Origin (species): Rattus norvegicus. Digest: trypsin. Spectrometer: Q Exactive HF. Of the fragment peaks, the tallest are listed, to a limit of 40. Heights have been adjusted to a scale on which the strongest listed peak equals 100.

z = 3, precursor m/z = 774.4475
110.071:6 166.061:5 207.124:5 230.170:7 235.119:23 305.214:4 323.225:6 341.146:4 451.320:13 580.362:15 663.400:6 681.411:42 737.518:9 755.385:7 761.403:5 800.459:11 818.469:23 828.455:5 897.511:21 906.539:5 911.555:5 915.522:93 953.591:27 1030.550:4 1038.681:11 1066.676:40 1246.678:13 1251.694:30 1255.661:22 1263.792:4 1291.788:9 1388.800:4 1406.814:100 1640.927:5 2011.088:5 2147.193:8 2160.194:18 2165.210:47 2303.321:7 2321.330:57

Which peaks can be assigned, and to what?
451.320 y1 +K(+304.21)
580.362 y2 +E
681.411 y3 +T
818.469 y4 +H
915.522 y5 +P
1030.550 y6 +D
1255.661 y8 +PQ
737.518 b1 +(+304.21)-K(+304.21)
953.591 b3 +SE
1066.676 b4 +L
1291.788 b6 +PQ
1406.814 b7 +D
1640.927 b9 +PH
663.400 y3-18
800.459 y4-18
897.511 y5-18
1388.800 b7-18
1038.681 a4
1263.792 a6
2321.330 p
207.124 int(PH-28)
235.119 int(PH)
341.146 int(PQD)
110.071 immonium H
305.214 cleaved tag

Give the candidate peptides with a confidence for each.
(+304.21)-K(+304.21)SELPQDPHTEK(+304.21) (secure, 99%)

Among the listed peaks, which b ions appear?
b1, b3, b4, b6, b7 and b9.

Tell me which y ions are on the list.
y1, y2, y3, y4, y5, y6 and y8.

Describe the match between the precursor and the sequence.
Referenced to the computed m/z of 774.4476, the error is -0.1 ppm.